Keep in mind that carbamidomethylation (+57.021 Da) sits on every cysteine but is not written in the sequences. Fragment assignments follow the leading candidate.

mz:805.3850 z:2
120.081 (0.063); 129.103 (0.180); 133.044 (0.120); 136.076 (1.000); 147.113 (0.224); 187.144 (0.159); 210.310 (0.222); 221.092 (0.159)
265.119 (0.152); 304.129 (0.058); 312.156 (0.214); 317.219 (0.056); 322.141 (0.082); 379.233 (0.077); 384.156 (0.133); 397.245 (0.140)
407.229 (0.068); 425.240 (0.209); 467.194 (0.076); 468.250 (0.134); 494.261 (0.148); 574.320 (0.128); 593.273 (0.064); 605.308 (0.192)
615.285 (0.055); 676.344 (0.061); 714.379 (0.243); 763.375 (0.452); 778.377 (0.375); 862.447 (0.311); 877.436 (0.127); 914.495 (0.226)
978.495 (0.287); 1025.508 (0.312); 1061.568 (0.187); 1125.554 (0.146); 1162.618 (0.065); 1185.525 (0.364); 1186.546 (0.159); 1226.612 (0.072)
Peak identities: 147.11: y1 +K; 317.22: y3 +AV; 574.32: y6 +GAE; 778.38: y8 +GM(ox); 978.50: y10 +TV; 1125.55: y11 +F; 1226.61: y12 +T; 221.09: b2 +YG; 384.16: b3 +Y; 129.10: y1-H2O; 714.38: y8-CH4SO; 914.50: y10-CH4SO; 1061.57: y11-CH4SO; 1162.62: y12-CH4SO; 467.19: b4-H2O; 304.13: GYT-H2O internal; 322.14: GYT internal; 120.08: Imm-F; 136.08: Imm-Y
Suggested sequence: YGYTFTVGM(ox)GAEAVK
Estimated confidence: 0.99
Other contenders: n/a
Theoretical neutral mass: 1608.7494 Da
Error: +3.8 ppm
Intensity explained: 50%
Bond coverage: 8 of 14
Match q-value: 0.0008
Measured neutral mass: 1608.755 Da
Residues the ladder does not order: Y1-G2, T6-V7, G8-M9, G10-E12, A13-V14

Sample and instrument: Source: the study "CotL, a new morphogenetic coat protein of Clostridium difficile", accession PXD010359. The sample material stems from Clostridioides difficile 630. The digest was prepared with trypsin. Setup: Q Exactive HF, HCD.